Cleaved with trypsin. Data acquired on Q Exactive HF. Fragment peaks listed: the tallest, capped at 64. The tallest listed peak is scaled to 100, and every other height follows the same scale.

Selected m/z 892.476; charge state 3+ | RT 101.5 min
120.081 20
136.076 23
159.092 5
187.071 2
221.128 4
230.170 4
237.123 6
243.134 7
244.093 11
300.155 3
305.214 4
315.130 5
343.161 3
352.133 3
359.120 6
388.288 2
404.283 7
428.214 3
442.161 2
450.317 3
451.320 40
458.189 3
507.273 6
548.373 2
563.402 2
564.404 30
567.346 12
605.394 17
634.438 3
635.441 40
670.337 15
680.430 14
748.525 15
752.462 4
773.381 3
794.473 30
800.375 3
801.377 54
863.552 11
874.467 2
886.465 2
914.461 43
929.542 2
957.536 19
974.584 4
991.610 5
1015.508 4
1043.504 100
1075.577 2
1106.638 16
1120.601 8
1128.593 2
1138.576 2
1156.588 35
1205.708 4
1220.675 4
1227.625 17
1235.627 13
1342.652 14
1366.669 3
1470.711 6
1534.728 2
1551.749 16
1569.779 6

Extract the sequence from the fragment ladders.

The precursor appears at m/z 892.476 with charge 3+; its neutral mass is 2674.406 Da.

Reading from the C-terminal end, the y series starts at water plus a proton (19.018):
y1 451.320: +432.302 = K(+304.21)
y2 564.404: +113.084 = L/I
y3 635.441: +71.037 = A
y4 748.525: +113.084 = L/I
y5 863.552: +115.027 = D
y6 991.610: +128.058 = Q
y7 1106.638: +115.028 = D
y8 1205.708: +99.070 = V
From the last y ion to the intact peptide (MH+): 1469.71 = residues left unassigned

Starting from a proton (1.007), the b series reads from the N-terminus:
b2 507.273: +506.266 = maybe A + M, or D + S, after taking off the terminal +304.21; order not shown
b3 670.337: +163.064 = Y
b4 801.377: +131.040 = M
b5 914.461: +113.084 = L/I
b6 1043.504: +129.043 = E
b7 1156.588: +113.084 = L/I
b8 1227.625: +71.037 = A
b9 1342.652: +115.027 = D
b10 1470.711: +128.059 = Q
b11 1569.779: +99.068 = V

Together the steps give [506.266 Da]YMLELADQVDQDLALK[TMTpro], with each open stretch written as its mass. L = Leu or Ile.

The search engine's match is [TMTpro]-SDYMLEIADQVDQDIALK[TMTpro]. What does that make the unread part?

[TMTpro]-SD accounts for the 506.266 gap (calc. 506.266).
Whole peptide: calculated 2674.402 Da, measured 2674.406.

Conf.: 0.99
Fragment matches:
b6+	1043.504
b4+	801.377
b5+	914.461
y3+	635.441
y1+	451.320
b7+	1156.588
y2+	564.404
imm(Y)	136.076
b8+	1227.625
y7+	1106.638
y4+	748.525
b3+	670.337
b9+	1342.652
y5+	863.552
int(DQ)	244.093
int(LE)	243.134
b2+	507.273
b11+	1569.779
b10+	1470.711
int(DQD)	359.120
int(ADQ)	315.130
y6+	991.610
cleaved tag	305.214
y6-NH3+	974.584
a6+	1015.508
y8+	1205.708
int(DQVD)	458.189
int(DQV)	343.161
int(IAD)	300.155
a4+	773.381
int(IADQ)	428.214
int(AD)	187.071
parent-H2O+++	886.465
a7+	1128.593
b7-H2O+	1138.576